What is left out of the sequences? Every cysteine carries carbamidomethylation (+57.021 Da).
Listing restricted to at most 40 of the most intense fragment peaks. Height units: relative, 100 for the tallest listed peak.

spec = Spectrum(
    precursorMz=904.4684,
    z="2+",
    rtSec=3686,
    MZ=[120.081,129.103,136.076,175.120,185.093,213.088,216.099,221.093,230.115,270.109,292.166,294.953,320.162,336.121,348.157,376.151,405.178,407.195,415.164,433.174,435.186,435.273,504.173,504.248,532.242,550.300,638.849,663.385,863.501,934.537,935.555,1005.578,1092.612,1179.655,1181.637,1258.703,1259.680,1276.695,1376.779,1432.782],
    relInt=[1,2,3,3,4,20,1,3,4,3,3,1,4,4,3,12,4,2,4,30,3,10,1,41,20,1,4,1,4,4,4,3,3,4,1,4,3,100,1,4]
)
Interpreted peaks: 175.120: y1 +R, 435.273: y3 +FL, 550.300: y4 +D, 663.385: y5 +I, 863.501: y7 +SL, 934.537: y8 +A, 1005.578: y9 +A, 1092.612: y10 +S, 1276.695: y12 +PS, 638.849: y12^2+, 1432.782: y14 +GV, 213.088: b2 +PD, 376.151: b3 +Y, 433.174: b4 +G, 532.242: b5 +V, 415.164: b4-H2O, 185.093: a2, 348.157: a3, 405.178: a4, 504.248: a5, 221.093: internal YG, 230.115: internal SAA, 320.162: internal YGV, 336.121: internal DYG, 435.186: internal DYGV, 120.081: immonium F, 136.076: immonium Y
Match: PDYGVPSSAASLIDFLR
How sure: very strong, 99%
Modifications: none
Bonds covered: 12 of 16
Observed mass: 1806.922 Da

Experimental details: Sampled organism(s): Homo sapiens. Precursor fragmentation: HCD.